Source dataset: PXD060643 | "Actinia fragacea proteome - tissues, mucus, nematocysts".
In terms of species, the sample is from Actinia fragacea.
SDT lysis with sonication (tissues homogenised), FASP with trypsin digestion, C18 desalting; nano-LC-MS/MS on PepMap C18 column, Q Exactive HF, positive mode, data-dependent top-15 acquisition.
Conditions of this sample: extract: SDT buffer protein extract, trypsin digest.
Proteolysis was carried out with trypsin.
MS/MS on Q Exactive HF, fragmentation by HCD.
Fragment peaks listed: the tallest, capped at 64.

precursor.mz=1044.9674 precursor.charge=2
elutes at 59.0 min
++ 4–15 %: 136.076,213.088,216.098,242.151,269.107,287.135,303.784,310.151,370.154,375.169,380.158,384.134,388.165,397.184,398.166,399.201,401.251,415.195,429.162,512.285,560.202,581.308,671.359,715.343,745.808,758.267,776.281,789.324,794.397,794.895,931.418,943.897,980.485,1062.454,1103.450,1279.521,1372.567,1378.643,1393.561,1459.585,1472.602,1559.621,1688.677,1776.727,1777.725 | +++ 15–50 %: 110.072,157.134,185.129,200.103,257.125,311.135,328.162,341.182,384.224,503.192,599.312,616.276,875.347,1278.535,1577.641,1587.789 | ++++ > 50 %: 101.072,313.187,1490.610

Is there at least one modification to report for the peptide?
No, none.

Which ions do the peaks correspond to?
y2 +HT at 257.13 | y3 +M at 388.17 | y4 +D at 503.19 | y5 +I at 616.28 | y6 +V at 715.34 | y8 +SE at 931.42 | y9 +M at 1062.45 | y11 +TD at 1278.54 | y12 +D at 1393.56 | y13 +P at 1490.61 | y13^2 at 745.81 | y14 +S at 1577.64 | y14^2 at 789.32 | y16 +AQ at 1776.73 | b2 +AI at 185.13 | b3 +Q at 313.19 | b4 +A at 384.22 | b5 +Q at 512.29 | b6 +S at 599.31 | y3-H2O at 370.15 | y13-H2O at 1472.60 | y14-H2O at 1559.62 | y15-NH3 at 1688.68 | y17-H2O^2 at 943.90 | b6-H2O at 581.31 | a2 at 157.13 | internal QA at 200.10 | internal PD at 213.09 | internal QS at 216.10 | internal IQ at 242.15 | internal MH at 269.11 | internal AQS at 287.14 | internal QAQ at 328.16 | internal DMH at 384.13 | internal QAQS at 415.20 | internal PDTD at 429.16 | internal PDTDM at 560.20 | imm. Q at 101.07 | imm. H at 110.07 | y16 M+1 at 1777.73

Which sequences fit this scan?
1. AIQAQSPDTDMSEVIDMHT | 0.99

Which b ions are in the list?
b2, b3, b4, b5 and b6.

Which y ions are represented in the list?
y2, y3, y4, y5, y6, y8, y9, y11, y12, y13, y14 and y16.